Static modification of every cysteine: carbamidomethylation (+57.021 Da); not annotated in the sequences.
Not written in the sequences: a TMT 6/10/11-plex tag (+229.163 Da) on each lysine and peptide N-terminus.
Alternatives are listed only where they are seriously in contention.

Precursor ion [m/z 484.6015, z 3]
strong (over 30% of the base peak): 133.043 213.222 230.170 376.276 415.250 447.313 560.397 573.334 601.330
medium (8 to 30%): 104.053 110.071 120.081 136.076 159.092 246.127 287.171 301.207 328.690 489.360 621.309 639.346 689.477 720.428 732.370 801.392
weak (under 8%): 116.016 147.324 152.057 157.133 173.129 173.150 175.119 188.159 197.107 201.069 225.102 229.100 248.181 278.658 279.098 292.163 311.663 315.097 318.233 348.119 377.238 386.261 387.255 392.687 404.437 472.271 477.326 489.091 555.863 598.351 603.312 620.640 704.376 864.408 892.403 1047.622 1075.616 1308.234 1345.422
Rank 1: ANWMCLAK (99%)
PTMs: only the fixed ones
Molecular formula: C59[13C]8H108N14[15N]2O15S2
Precursor mass error: -0.3 ppm
Share of listed intensity explained: 67%
From protein: Lysozyme C (LYZ, P61626)
Residues: 44-51
Organism: Homo sapiens
Termini: one end was not made by the enzyme
Stretches of unproven order: none
Peak labels: [(447.313, "y2"), (601.330, "b3"), (415.250, "b2"), (376.276, "y1"), (230.170, "intact tag"), (573.334, "a3"), (560.397, "y3"), (133.043, "imm C(cam)"), (104.053, "imm M"), (732.370, "b4"), (720.428, "y4"), (301.207, "b1"), (159.092, "imm W"), (387.255, "a2"), (704.376, "a4"), (864.408, "a5"), (892.403, "b5")]

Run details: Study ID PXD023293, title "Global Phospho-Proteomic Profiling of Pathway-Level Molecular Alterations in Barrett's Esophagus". The sample analysed here came from Homo sapiens. Recorded for this sample: material: esophageal biopsy; multiplexed: Barrett's esophagus, paired adjacent normal and non-Barrett's control biopsies. Enzymatic digestion was performed using trypsin. Acquired on Q Exactive HF-X. These are deconvoluted peaks, so an ion of higher charge, the precursor included, can appear at its 1+ m/z.